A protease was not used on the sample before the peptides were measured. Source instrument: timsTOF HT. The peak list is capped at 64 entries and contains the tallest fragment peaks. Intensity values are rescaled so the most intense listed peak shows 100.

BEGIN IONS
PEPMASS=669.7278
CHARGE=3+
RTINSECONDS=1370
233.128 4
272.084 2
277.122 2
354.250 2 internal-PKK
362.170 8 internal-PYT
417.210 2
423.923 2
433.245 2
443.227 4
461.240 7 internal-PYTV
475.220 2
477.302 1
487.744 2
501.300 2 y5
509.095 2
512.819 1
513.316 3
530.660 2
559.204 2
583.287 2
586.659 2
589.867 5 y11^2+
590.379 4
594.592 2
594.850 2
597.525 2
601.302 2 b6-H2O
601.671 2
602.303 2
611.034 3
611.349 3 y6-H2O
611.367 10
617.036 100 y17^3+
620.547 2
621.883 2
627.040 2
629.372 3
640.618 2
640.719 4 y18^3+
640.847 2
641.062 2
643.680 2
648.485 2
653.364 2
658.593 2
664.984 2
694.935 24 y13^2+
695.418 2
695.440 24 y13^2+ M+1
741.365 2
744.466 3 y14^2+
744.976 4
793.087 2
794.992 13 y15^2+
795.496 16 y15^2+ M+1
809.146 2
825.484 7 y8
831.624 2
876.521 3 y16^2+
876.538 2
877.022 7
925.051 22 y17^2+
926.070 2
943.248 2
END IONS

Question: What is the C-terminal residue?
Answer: Lysine, written K.

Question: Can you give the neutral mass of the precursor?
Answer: 2006.162 Da, which is the difference m/z − 1.00728 multiplied by 3.

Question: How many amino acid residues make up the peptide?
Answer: 19 amino acid residues.

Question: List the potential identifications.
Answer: SAPYTVPLPKKPVQSGPLK
Est. probability: 99%